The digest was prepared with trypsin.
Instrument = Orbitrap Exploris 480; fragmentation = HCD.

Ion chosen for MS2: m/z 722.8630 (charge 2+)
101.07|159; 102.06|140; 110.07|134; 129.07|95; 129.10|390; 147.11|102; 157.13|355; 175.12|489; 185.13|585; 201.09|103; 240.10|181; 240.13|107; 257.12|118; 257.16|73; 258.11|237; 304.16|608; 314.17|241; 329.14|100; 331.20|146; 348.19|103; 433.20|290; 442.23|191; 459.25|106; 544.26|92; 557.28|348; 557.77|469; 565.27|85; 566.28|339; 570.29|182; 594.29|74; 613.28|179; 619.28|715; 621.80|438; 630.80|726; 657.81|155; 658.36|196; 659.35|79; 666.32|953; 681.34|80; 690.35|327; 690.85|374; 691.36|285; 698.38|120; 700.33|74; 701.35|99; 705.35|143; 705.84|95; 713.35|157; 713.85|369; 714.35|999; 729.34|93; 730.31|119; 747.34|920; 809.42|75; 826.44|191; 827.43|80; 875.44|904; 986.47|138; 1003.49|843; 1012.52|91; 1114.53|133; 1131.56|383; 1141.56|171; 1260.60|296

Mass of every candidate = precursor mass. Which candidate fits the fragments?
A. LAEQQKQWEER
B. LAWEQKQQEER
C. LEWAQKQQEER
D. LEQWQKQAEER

Candidate A: LAEQQKQWEER. The matched b and y ions number 20 for A, 9 for B, 6 for C and 7 for D.

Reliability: 99%
What each peak is: {"101.07": "immonium Q", "102.06": "immonium E", "157.13": "a2", "175.12": "y1", "185.13": "b2", "201.09": "int AE", "240.10": "int EQ-H2O", "257.12": "int QQ", "257.16": "int QK", "258.11": "int EQ", "304.16": "y2", "314.17": "b3", "433.20": "y3", "442.23": "b4", "557.28": "y8-H2O++", "557.77": "y8-NH3++", "566.28": "y8++", "570.29": "b5", "619.28": "y4", "621.80": "y9-H2O++", "630.80": "y9++", "657.81": "y10-NH3++", "666.32": "y10++", "698.38": "b6", "713.85": "parent-H2O++", "714.35": "parent-NH3++", "729.34": "y5-H2O", "730.31": "y5-NH3", "747.34": "y5", "809.42": "b7-NH3", "826.44": "b7", "875.44": "y6", "986.47": "y7-NH3", "1003.49": "y7", "1012.52": "b8", "1114.53": "y8-NH3", "1131.56": "y8", "1141.56": "b9", "1260.60": "y9"}